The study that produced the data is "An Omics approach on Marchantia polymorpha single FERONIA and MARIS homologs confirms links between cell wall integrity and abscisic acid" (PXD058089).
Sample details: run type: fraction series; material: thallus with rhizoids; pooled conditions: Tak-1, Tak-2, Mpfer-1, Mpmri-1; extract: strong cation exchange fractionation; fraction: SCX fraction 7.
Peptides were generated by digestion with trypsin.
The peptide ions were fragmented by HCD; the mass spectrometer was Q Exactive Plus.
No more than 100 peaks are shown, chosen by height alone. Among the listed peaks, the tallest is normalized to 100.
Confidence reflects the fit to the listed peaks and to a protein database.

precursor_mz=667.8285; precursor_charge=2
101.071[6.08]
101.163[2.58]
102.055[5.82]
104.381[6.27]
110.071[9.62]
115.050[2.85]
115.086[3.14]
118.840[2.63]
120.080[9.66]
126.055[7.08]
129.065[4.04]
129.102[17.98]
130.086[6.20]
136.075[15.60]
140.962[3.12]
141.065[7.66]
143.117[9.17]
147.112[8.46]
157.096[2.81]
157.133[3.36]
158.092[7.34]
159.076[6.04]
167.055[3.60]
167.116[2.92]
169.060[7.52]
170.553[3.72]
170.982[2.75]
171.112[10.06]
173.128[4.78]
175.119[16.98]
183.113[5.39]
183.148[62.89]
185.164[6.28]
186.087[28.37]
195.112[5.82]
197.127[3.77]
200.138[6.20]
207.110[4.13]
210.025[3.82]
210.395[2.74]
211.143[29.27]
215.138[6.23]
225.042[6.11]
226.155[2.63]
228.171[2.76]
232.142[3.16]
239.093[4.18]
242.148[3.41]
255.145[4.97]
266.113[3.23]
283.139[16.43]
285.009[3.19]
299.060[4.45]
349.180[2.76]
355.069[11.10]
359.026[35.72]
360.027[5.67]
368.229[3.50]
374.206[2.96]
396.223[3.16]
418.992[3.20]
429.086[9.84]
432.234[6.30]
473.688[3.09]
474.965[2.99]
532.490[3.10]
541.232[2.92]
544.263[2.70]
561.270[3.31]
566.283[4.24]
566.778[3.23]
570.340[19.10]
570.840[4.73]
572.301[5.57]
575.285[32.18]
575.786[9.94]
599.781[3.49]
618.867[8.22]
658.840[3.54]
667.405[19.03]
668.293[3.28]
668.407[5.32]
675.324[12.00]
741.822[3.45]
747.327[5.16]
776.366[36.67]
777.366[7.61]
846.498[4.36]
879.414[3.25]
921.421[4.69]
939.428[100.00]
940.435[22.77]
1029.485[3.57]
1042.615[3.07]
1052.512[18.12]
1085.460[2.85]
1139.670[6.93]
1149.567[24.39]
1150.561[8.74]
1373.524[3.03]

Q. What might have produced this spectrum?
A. ANPIYTNEWAR - 99%

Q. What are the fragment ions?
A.
939.43 → y7+
183.15 → internal PI-CO
776.37 → y6+
575.29 → y9++
211.14 → internal PI
186.09 → b2+
1149.57 → y9+
940.44 → y7+ isotope
1052.51 → y8+
175.12 → y1+
283.14 → b3+
136.08 → imm(Y)
675.32 → y5+
575.79 → y9++ isotope
1150.56 → y9+ isotope
777.37 → y6+ isotope
169.06 → b2-NH3+
158.09 → a2+
432.23 → y3+
102.06 → imm(E)
255.15 → a3+
921.42 → y7-H2O+
566.28 → y9-H2O++
368.23 → a4+
561.27 → y4+
566.78 → y9-NH3++
266.11 → b3-NH3+
396.22 → b4+
374.21 → internal PIY

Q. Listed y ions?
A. y1, y3, y4, y5, y6, y7, y8 and y9.

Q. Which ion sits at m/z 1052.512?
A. The signal at m/z 1052.512 is annotated y8+: the last 8 residues (IYTNEWAR), charge 1+.